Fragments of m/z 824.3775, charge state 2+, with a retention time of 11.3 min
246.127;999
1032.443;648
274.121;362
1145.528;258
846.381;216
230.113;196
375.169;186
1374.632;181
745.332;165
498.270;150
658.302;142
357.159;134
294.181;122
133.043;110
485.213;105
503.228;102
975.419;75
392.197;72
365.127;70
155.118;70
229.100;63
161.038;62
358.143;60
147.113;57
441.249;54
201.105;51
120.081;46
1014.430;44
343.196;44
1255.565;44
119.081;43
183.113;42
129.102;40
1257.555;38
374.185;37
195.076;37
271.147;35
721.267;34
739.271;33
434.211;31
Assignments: 147.113 is y_1+; 294.181 is y_2+; 441.249 is y_3+; 498.270 is y_4+; 658.302 is y_5+; 745.332 is y_6+; 846.381 is y_7+; 975.419 is y_8+; 1032.443 is y_9+; 1145.528 is y_10+; 1374.632 is y_12+; 274.121 is b_2+; 375.169 is b_3+; 503.228 is b_4+; 129.102 is y_1-H2O+; 1014.430 is y_9-H2O+; 1255.565 is y_11-H2O+; 357.159 is b_3-H2O+; 485.213 is b_4-H2O+; 133.043 is a_1+; 246.127 is a_2+; 230.113 is TQ internal; 343.196 is ITQ internal; 365.127 is C(cam)GF internal; 120.081 is F immonium
Best match: C(cam)ITQIGETSC(cam)GFFK, confident
Chemical formula: C71H110N18O23S2
Monoisotopic mass: 1646.7433 Da
Precursor error: -1.7 ppm
Explained intensity: 87%
Backbone bonds with an ion: 12 of 13
Residues the ladder does not order: C1-I2

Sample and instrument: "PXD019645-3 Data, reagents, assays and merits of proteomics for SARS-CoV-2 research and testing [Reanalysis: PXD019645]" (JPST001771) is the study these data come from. Sample details: material: cells. Proteins were subjected to digestion with trypsin. What were the spectra measured on? Orbitrap Fusion Lumos.